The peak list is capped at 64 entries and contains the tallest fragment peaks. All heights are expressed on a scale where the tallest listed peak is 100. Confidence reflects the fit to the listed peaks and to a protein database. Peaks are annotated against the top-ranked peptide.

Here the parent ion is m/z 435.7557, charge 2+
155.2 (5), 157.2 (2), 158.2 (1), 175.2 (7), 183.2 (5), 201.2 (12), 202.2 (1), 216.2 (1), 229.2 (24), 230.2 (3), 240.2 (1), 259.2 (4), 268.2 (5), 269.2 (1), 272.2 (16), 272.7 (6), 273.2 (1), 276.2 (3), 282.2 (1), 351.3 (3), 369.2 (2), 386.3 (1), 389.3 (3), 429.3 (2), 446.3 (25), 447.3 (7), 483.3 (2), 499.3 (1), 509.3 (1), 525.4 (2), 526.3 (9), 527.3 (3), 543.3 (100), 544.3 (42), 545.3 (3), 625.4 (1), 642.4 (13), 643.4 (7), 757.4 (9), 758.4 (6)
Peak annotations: 175.2 [y1] | 276.2 [y2] | 389.3 [y3] | 446.3 [y4] | 543.3 [y5] | 272.2 [y5^2] | 642.4 [y6] | 757.4 [y7] | 229.2 [b2] | 259.2 [y2-NH3] | 526.3 [y5-NH3] | 201.2 [a2] | 447.3 [y4 M+1] | 527.3 [y5-NH3 M+1] | 544.3 [y5 M+1] | 758.4 [y7 M+1]
Leading candidate: LDVPGITR
Match confidence: 99%
Other contenders: n/a
Elemental formula: C38H67N11O12
Calculated monoisotopic mass: 869.4971 Da
Precursor mass error: -0.3 ppm
Matched intensity: 82%
Bonds covered: 7 of 7
Species: Trichodesmium erythraeum
Order not fixed by the main ion series: none

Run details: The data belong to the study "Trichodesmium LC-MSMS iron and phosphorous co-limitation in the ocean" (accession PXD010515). Source species: Trichodesmium erythraeum IMS101. Sample details: strain: IMS101. Proteolytic enzyme: trypsin. Spectrometer: Orbitrap Fusion. MS2 resolution: low (0.5 m/z tolerance).